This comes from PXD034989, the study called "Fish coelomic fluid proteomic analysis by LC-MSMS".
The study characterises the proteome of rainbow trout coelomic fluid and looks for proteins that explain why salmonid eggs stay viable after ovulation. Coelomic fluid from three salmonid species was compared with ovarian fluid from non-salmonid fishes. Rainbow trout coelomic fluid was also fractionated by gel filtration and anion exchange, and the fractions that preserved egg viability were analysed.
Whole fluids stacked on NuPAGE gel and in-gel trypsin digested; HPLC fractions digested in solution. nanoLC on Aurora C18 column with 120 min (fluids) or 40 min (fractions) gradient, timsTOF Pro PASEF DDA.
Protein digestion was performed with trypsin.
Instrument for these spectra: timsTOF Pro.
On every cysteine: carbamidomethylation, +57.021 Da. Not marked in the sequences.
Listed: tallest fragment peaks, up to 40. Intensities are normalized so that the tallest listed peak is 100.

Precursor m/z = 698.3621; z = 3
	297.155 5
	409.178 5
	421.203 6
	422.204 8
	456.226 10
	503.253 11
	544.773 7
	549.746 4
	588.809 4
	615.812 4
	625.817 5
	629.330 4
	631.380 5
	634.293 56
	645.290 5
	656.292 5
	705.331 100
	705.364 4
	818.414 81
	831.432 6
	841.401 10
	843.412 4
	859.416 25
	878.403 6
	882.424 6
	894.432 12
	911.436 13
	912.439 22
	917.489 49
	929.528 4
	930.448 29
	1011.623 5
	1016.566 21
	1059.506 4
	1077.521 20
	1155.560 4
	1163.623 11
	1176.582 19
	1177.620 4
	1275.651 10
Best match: GKDADASLTAFVVIAMQEAR
Confidence: 90%
Mods: none; Formula: C90H149N25O30S; Monoisotopic mass: 2092.0623 Da; Precursor mass error: +1.0 ppm; Cleavages seen: 9 of 19; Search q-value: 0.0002; Order not shown by the fragments: G1-S7, L8-T9, Q17-R20
Ions assigned: b9-H2O^2+ at 421.20, y4 at 503.25, b12^2+ at 588.81, b13-H2O^2+ at 629.33, y5 at 634.29, b7 at 645.29, y6 at 705.33, y7 at 818.41, b9-H2O at 841.40, b9 at 859.42, b10-H2O at 912.44, y8 at 917.49, b10 at 930.45, y9 at 1016.57, b11-H2O at 1059.51, b11 at 1077.52, y10 at 1163.62, b12 at 1176.58, b13 at 1275.65